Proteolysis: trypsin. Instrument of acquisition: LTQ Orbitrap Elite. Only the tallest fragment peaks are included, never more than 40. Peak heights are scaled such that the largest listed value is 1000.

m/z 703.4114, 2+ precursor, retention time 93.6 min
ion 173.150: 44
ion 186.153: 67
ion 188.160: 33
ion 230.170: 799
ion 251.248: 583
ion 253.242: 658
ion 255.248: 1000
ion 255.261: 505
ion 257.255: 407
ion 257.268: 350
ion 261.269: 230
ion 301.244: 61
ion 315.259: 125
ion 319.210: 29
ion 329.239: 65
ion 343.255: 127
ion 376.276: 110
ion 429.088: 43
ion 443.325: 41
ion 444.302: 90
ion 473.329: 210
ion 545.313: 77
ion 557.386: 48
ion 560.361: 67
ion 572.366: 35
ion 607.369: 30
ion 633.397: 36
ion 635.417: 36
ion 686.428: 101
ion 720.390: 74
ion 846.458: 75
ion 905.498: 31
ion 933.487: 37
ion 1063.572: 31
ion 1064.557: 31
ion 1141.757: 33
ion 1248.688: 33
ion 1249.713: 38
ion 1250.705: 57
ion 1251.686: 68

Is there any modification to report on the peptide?
Yes. Modification(s): a TMT 6/10/11-plex tag on the N-terminus, carbamidomethylation on C5 and a TMT 6/10/11-plex tag on K8.

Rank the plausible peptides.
{"[TMT6plex]-ITLEC[Carbamidomethyl]SPK[TMT6plex]": "99%"}

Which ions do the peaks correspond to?
376.276 -> y1 +K[TMT6plex], 473.329 -> y2 +P, 560.361 -> y3 +S, 720.390 -> y4 +C[Carbamidomethyl], 1063.572 -> y7 +TLE, 343.255 -> b1 +[TMT6plex]-I, 444.302 -> b2 +T, 557.386 -> b3 +L, 686.428 -> b4 +E, 846.458 -> b5 +C[Carbamidomethyl], 933.487 -> b6 +S, 315.259 -> a1, 905.498 -> a6, 230.170 -> intact tag